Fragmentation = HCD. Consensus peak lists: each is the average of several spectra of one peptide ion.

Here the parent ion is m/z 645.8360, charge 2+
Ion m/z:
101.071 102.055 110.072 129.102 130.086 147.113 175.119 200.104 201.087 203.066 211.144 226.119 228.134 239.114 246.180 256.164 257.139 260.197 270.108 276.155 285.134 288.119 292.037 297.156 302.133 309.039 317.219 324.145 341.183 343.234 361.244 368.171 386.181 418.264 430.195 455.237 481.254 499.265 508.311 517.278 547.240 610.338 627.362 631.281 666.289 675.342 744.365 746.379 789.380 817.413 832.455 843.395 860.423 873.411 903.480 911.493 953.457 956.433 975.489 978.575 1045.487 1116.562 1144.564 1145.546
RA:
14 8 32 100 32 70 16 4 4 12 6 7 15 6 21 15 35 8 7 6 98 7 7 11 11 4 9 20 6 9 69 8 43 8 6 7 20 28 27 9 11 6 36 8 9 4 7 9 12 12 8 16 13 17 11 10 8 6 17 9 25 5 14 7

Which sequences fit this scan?
RGSNSELETAVK [secure, 99%]

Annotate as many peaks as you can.
immonium E: 102.055
y1-H2O: 129.102
y1-NH3: 130.086
y1: 147.113
y2: 246.180
int ETA: 302.133
y3: 317.219
y4: 418.264
b6: 631.281
b7: 744.365
b8: 873.411
b9-H2O: 956.433
b10: 1045.487
y11-H2O: 1116.562
b11: 1144.564

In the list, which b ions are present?
b6, b7, b8, b10 and b11.

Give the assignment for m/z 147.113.
The annotation at m/z 147.113 is y1, which stands for the last residue (K), charge 1+.

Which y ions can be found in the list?
y1, y2, y3 and y4.